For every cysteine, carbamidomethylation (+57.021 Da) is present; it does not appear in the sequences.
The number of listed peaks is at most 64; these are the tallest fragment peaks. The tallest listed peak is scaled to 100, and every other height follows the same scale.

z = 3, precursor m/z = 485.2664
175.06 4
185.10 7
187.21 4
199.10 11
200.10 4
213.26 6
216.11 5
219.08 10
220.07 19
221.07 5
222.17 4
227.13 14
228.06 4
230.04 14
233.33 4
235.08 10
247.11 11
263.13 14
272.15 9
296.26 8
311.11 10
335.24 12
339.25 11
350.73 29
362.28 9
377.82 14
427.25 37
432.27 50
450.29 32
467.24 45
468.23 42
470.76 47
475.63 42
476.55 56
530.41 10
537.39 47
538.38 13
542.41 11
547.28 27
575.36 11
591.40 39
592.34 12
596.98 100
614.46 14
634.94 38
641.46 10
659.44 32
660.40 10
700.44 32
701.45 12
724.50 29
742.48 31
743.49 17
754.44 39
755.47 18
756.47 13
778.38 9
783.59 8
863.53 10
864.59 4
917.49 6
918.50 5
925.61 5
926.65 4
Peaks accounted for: y3 = 335.24, y5 = 537.39, y6 = 700.44, y6 2+ = 350.73, y7 = 863.53, y7 2+ = 432.27, b2 = 220.07, b3 2+ = 175.06, b5 = 591.40, b5 2+ = 296.26, b6 = 754.44, b6 2+ = 377.82, b7 = 917.49, b7-H2O 2+ = 450.29, y5 isotope = 538.38, b5 isotope = 592.34, y6 isotope = 701.45, b6 isotope = 755.47, y7 isotope = 864.59
Likeliest peptide: K(+4)SEIEYYAMLAK(+4) - 0.98
Modified residues: a SILAC label on K1 and a SILAC label on K12; Chemical formula: C66H96[2H]8N14O20S; Calculated mass: 1452.7774 Da; Share of listed intensity explained: 33%; Source protein: Large ribosomal subunit protein eL30 (RPL30, P62888); Residues: 57-68; Residues whose order the peaks leave open: K1-S2, I4-E5, A8-M9, L10-K12

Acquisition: Organism of origin: Homo sapiens. The sample: strain: Flp-In T-REx 293; material: cells; time: 3 h induction. The proteins were cleaved with trypsin. The measurements were made on LTQ Orbitrap Elite. MS2 resolution: low (0.5 m/z tolerance).